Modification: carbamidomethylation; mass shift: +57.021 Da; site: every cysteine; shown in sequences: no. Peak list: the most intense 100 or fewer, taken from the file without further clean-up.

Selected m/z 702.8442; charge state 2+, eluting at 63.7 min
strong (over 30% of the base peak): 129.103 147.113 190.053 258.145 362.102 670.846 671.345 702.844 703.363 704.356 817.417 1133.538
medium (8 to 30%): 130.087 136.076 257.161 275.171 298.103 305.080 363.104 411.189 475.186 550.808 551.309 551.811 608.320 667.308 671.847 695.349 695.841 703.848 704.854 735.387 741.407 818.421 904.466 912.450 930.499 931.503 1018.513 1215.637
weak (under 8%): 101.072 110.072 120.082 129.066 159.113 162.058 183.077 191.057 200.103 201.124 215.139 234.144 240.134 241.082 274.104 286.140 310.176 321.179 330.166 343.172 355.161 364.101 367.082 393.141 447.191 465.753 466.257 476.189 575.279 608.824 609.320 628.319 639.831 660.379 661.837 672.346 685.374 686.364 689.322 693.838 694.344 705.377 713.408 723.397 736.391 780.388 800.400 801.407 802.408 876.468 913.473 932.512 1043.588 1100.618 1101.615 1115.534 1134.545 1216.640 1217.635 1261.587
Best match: [Acetyl]-M[Oxidation]DGLLNPRESSK (99%)
Elemental formula: C57H97N17O22S; Theoretical neutral mass: 1403.6715 Da; Error: +1.7 ppm; Matched intensity: 53%; Source protein: Queuosine 5'-phosphate N-glycosylase/hydrolase (QNG1, Q5T6V5); Order not fixed by the main ion series: N6-E9
Assignments: b3 362.102 | b1 190.053 | precursor++ 702.844 | y1 147.113 | precursor-CH4SO++ isotope 671.345 | y1-H2O 129.103 | precursor-CH4SO++ 670.846 | y7 817.417 | y8 930.499 | y1-NH3 130.087 | y10++ 550.808 | y8 isotope 931.503 | y10++ isotope 551.309 | b3-CH4SO 298.103 | b4 475.186 | precursor-CH4SO++ 2nd isotope 671.847 | y7 isotope 818.421 | y11 1215.637 | b2 305.080 | b3 isotope 363.104 | b4-CH4SO 411.189 | y10++ 2nd isotope 551.811 | y11++ 608.320 | y8 2nd isotope 932.512 | y8++ 465.753 | y11 isotope 1216.640 | precursor-CH4SO++ 3rd isotope 672.346 | y11 2nd isotope 1217.635 | y2 234.144 | y3 321.179 | precursor-H2O++ isotope 694.344 | y11++ isotope 608.824 | y7-NH3 800.400 | internal-DGL 286.140 | b1 isotope 191.057 | b4 isotope 476.189 | b2-CH4SO 241.082 | precursor-H2O++ 693.838 | y10 1100.618 | y10 isotope 1101.615 | y9 1043.588 | a1 162.058 | y8++ isotope 466.257 | a4 447.191 | y8-NH3 913.473 | y11++ 2nd isotope 609.320

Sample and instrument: Source species: Homo sapiens. The sample: method: Q Exactive, LC-MS/MS. Proteolysis was carried out with trypsin. Fragmentation by HCD.